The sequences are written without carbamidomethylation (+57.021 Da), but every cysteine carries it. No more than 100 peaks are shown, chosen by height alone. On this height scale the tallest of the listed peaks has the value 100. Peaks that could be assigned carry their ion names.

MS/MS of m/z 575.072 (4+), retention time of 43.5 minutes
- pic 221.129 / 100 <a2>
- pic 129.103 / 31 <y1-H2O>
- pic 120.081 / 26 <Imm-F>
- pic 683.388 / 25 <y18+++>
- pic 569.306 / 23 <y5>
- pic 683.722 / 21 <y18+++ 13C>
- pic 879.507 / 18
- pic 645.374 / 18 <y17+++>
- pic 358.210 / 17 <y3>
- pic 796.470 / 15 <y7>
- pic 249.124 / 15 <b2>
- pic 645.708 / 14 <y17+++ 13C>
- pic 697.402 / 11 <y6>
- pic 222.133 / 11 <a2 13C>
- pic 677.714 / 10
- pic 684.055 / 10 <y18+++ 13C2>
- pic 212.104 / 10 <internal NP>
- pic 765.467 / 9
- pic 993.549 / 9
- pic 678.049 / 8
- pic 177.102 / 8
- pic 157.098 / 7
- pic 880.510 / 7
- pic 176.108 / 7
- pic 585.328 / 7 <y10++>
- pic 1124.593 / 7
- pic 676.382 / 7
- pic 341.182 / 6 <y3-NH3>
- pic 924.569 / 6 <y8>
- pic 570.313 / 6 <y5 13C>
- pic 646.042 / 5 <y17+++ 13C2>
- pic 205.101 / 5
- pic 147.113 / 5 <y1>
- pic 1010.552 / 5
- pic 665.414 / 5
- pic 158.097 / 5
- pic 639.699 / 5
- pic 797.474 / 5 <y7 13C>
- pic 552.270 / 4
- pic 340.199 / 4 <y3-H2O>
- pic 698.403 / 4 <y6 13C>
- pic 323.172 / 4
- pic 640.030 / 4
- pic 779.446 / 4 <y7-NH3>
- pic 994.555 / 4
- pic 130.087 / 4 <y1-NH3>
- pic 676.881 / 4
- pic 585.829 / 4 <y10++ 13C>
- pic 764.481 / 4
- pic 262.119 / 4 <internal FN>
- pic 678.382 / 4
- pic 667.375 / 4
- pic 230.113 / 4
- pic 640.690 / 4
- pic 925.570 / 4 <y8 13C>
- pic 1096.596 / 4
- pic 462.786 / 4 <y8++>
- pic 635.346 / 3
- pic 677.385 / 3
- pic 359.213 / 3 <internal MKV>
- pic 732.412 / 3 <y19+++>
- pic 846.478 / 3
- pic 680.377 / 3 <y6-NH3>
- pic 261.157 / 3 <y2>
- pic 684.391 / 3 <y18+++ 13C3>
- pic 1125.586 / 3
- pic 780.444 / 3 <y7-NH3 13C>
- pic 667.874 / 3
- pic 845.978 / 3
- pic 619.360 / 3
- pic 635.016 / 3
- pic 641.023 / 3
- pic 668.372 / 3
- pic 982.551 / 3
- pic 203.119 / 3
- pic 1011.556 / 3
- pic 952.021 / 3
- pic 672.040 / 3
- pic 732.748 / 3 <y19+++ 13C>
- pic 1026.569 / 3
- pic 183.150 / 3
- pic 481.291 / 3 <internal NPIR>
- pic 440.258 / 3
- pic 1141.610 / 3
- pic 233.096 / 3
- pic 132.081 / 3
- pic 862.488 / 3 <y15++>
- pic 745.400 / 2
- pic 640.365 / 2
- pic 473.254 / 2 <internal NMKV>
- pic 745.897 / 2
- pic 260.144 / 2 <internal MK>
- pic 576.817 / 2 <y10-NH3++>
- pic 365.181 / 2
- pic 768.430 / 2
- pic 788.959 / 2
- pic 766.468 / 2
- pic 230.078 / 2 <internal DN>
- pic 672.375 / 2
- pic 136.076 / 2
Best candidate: TFNPIRAIVDNMKVKPNPNK selected as M+1
Match probability: 0.90
Other contenders: nothing close
Modifications: none
Calculated mass: 2295.2522 Da
Source protein: Tyrosine aminotransferase (TAT, P17735)
Location: 52-71
Organism: Homo sapiens
Precursor neutral mass: 2296.259 Da (M+1 peak)
Order not fixed by the main ion series: P4-I5, R6-D10, N11-M12, P16-N17

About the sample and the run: The biological source of the sample is Homo sapiens. The protease used was trypsin. The fragmentation method was HCD.